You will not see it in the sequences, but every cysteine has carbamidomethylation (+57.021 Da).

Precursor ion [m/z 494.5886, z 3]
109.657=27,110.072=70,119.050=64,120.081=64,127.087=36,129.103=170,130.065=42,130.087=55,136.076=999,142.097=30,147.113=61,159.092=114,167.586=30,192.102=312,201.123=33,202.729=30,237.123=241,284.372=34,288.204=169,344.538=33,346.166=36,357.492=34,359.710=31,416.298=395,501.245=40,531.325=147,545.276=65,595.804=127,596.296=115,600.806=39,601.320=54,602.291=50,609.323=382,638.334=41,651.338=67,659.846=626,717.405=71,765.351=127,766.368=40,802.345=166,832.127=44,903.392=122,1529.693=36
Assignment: YTTRQDWDLRK
Estimated confidence: 99%
Modifications: none
Elemental formula: C65H100N20O20
Mass error: +1.1 ppm
Matched intensity: 65%
Bonds covered: 6 of 10
From protein: Zinc finger and SCAN domain-containing protein 12 (ZSCAN12, O43309)
Residues: 26-36
Precursor neutral mass: 1480.744 Da
Peak assignments:
147.113  y(1)
416.298  y(3)
531.325  y(4)
717.405  y(5)
609.323  y(9)²⁺
659.846  y(10)²⁺
765.351  b(6)
129.103  y(1)-H2O
130.087  y(1)-NH3
600.806  y(9)-NH3²⁺
651.338  y(10)-NH3²⁺
237.123  a(2)
501.245  TRQD internal
136.076  imm(Y)
159.092  imm(W)

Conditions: The sample was sourced from Homo sapiens. Conditions of this sample: strain: U2OS; extract: His10-SUMO-2 conjugate purification (denaturing). Enzymatic digestion was performed using trypsin. Fragmentation method: HCD.